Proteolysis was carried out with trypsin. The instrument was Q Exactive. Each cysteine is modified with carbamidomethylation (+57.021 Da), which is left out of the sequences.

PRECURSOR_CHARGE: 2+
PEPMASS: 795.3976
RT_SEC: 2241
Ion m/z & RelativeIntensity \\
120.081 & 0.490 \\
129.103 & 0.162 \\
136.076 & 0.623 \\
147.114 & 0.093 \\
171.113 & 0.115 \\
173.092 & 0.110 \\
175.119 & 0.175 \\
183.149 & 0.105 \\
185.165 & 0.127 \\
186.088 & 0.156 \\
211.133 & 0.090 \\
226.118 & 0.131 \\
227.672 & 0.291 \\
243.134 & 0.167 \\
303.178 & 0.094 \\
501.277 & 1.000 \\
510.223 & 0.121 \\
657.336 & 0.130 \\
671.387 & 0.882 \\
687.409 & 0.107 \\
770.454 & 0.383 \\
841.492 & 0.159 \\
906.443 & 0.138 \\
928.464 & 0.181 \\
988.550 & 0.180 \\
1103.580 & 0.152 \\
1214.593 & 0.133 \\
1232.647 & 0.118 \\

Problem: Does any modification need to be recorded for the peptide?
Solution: No modifications to list.

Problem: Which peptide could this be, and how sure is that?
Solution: TAGQEDFAVGIPTAGR 99%

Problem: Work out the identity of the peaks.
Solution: 175.119 is y1, 303.178 is y3, 501.277 is y5, 671.387 is y7, 770.454 is y8, 841.492 is y9, 988.550 is y10, 1103.580 is y11, 1232.647 is y12, 173.092 is b2, 171.113 is int. AV, 186.088 is int. GQ, 120.081 is F immonium

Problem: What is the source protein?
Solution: Non-ribosomal peptide synthetase/polyketide synthase (MXAN_3779, Q1D5W2), residues 8965 to 8980.

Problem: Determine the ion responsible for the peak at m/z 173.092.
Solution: m/z 173.092 represents b2, namely the first 2 residues (TA), charge 1+.

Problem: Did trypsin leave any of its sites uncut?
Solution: None were missed.